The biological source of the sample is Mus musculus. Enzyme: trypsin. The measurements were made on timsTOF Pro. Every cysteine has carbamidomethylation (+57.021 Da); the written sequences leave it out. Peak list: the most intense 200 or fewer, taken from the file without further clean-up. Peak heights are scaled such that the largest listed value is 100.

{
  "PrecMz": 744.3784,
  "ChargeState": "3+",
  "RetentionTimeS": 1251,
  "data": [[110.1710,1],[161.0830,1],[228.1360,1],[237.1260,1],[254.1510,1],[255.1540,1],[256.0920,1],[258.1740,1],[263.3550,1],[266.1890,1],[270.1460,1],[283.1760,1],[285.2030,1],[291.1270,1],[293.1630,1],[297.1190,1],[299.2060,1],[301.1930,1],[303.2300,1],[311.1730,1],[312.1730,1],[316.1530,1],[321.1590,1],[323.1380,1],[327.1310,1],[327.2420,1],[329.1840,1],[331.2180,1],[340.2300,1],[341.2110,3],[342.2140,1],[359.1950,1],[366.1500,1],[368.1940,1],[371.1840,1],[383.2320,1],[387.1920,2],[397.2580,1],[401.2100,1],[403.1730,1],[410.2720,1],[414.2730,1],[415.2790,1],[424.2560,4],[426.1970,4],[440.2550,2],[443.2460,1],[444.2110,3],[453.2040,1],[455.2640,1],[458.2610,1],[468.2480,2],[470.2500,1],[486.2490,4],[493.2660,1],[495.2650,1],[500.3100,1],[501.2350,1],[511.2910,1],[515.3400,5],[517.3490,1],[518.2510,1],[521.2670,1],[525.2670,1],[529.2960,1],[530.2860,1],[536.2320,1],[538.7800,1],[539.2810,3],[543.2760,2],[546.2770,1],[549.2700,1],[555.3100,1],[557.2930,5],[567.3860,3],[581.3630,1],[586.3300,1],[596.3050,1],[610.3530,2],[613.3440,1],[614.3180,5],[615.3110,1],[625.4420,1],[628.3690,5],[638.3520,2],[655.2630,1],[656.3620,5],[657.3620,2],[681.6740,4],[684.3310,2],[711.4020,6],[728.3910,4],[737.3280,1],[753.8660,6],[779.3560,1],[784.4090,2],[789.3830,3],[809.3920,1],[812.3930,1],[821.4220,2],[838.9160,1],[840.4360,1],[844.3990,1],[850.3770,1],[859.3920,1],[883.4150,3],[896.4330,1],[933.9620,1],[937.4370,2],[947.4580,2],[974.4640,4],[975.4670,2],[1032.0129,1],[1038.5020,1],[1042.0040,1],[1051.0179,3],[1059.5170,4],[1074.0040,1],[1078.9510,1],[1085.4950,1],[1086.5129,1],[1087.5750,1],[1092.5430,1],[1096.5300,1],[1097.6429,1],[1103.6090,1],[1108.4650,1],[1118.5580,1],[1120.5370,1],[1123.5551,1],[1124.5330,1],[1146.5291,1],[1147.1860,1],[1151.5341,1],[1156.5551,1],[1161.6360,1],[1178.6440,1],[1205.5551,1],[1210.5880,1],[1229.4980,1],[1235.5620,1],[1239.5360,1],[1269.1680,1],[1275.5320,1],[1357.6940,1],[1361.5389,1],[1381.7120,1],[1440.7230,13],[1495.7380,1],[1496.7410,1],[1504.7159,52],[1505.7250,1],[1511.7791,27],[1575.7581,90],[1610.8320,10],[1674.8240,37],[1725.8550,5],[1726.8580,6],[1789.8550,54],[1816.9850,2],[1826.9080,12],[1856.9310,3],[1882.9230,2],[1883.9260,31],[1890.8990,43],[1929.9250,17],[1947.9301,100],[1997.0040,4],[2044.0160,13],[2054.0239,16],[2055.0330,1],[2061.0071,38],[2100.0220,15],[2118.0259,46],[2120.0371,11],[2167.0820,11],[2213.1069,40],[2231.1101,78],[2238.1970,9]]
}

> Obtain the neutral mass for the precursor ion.
(m/z − 1.00728) × 3 = 2230.113 Da.

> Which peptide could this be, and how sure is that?
IGLGTDVAGGYSYSM(+15.99)LDAIRR [0.99]

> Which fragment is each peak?
228.1360 is int. GLG; 258.1740 is y4(2+); 266.1890 is b3-18; 329.1840 is int. GLGT; 331.2180 is y2; 424.2560 is b5-18; 515.3400 is y4; 529.2960 is a6; 539.2810 is b6-18; 557.2930 is b6; 613.3440 is y5-17; 628.3690 is a7; 638.3520 is b7-18; 656.3620 is b7; 657.3620 is b7 M+1; 937.4370 is y17-17(2+); 974.4640 is y18(2+); 1059.5170 is y20(2+); 1123.5551 is y9-17; 1210.5880 is y10-17; 1440.7230 is y13-64; 1504.7159 is y13; 1505.7250 is y13 M+1; 1575.7581 is y14; 1610.8320 is y15-64; 1674.8240 is y15; 1725.8550 is y16-64; 1726.8580 is y16-64 M+1; 1789.8550 is y16; 1826.9080 is y17-64; 1883.9260 is y18-64; 1890.8990 is y17; 1929.9250 is y18-18; 1947.9301 is y18; 1997.0040 is y19-64; 2054.0239 is y20-64; 2055.0330 is y20-64 M+1; 2061.0071 is y19; 2100.0220 is y20-18; 2118.0259 is y20; 2231.1101 is precursor

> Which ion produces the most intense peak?
You are looking at y18 at m/z 1947.9301, which corresponds to the last 18 residues (GTDVAGGYSYSMLDAIRR), charge 1+.

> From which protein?
Guanine deaminase (Gda, Q9R111), residues 325 to 345.

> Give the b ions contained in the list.
b6 and b7.

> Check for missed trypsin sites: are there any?
1 in total, after R20.